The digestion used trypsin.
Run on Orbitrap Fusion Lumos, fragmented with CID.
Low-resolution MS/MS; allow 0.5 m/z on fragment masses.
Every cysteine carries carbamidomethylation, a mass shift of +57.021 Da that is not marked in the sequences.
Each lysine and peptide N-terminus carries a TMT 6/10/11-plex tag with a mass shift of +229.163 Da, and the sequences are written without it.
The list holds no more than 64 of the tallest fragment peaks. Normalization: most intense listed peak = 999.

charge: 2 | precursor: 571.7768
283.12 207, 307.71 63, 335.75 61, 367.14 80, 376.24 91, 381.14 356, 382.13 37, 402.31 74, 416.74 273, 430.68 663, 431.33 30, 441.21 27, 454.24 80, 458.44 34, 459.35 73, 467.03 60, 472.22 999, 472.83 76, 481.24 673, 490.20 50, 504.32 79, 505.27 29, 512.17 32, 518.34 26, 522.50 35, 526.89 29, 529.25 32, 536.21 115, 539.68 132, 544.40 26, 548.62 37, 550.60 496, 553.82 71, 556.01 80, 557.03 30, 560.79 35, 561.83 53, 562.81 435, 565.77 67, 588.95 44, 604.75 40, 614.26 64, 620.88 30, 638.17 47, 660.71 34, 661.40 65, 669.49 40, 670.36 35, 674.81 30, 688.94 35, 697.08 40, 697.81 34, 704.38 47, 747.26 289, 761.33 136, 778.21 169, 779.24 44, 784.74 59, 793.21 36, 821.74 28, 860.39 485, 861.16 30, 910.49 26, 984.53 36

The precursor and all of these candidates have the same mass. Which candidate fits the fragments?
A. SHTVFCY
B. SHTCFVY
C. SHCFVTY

Option: C; peptide: SHCFVTY. Matched fragment ions of the b and y series: 3 for A, 4 for B and 11 for C.

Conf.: fairly high, 95%
Peak annotations: 283.12 y2; 529.25 y4; 454.24 b2; 614.26 b3; 761.33 b4; 381.14 b4(2+); 860.39 b5; 430.68 b5(2+); 481.24 b6(2+); 562.81 precursor-H2O(2+)